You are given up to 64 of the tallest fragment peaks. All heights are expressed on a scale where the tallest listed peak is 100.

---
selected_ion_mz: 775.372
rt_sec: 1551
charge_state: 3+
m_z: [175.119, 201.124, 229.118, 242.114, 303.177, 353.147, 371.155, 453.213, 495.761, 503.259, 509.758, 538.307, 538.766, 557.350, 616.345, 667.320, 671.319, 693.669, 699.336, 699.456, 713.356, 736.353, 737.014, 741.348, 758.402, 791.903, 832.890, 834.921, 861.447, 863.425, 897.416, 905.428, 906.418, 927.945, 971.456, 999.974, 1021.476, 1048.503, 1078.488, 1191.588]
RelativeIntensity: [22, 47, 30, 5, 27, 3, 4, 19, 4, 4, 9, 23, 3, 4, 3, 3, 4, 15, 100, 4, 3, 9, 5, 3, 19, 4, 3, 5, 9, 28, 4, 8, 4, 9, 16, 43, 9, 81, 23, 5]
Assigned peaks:
- y1, 175.119
- y2, 303.177
- y4, 503.259
- y5, 616.345
- y8, 861.447
- y9, 1021.476
- y10, 1078.488
- y11, 1191.588
- y13^2, 713.356
- y15^2, 834.921
- y16^2, 863.425
- y17^2, 927.945
- y18^2, 971.456
- y19^2, 999.974
- y20^2, 1048.503
- y20^3, 699.336
- b2, 229.118
- a2, 201.124
- int(PGS), 242.114
- int(EPGS), 371.155
Call: VEPGSEGSRPHIGC[+57.0215]GSTLAEQR (near certain, 99%)
Mods: carbamidomethylation on C14
Matched intensity: 76%
Cleavages seen: 15 of 21
Species: Myxococcus xanthus
Order taken from the database: V1-E2, S8-R9, P10-H11, G15-T17, A19-E20

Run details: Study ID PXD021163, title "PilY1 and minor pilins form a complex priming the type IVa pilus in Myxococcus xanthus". Source species: Myxococcus xanthus DK 1622. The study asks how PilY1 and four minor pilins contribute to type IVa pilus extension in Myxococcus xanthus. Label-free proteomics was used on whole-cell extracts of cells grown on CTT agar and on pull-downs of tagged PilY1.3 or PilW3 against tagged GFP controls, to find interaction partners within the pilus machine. Experimental condition: strain: DK1622 derivative. Proteins were subjected to digestion with trypsin. Instrument | Q Exactive.